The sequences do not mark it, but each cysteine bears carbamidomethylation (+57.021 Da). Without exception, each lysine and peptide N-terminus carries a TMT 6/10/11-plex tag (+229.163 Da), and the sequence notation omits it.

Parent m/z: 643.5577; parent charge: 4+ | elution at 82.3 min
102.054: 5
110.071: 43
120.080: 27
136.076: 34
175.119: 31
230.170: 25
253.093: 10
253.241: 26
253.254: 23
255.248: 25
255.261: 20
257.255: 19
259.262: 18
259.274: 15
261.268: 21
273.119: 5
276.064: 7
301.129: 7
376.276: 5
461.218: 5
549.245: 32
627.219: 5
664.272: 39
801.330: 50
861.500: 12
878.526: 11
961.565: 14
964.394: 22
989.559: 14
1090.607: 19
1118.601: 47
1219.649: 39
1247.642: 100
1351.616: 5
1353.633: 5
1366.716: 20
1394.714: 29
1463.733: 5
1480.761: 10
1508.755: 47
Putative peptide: KNCQEEFNVYHDCVDR, 99%
Formula: C103[13C]8H169N29[15N]2O35S2
Monoisotopic mass: 2570.2048 Da
Precursor mass error: -1.2 ppm
Intensity explained: 77%
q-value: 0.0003
Taxon: Mytilus galloprovincialis
Residues whose order the peaks leave open: K1-C3, C13-D15
Marked peaks: immonium E at 102.054; immonium H at 110.071; immonium F at 120.080; immonium Y at 136.076; y1 at 175.119; tag ion at 230.170; int(HD) at 253.093; y2-NH3 at 273.119; int(DC) at 276.064; int(YH) at 301.129; y4 at 549.245; y5 at 664.272; y6 at 801.330; b3 at 861.500; a4 at 961.565; y7 at 964.394; b4 at 989.559; a5 at 1090.607; b5 at 1118.601; a6 at 1219.649; b6 at 1247.642; a7 at 1366.716; b7 at 1394.714; a8 at 1480.761; b8 at 1508.755

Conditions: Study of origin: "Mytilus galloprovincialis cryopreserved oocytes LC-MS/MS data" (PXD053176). The analysed material came from Mytilus galloprovincialis. Protein digestion was performed with trypsin. Note that the instrument was LTQ Orbitrap Elite.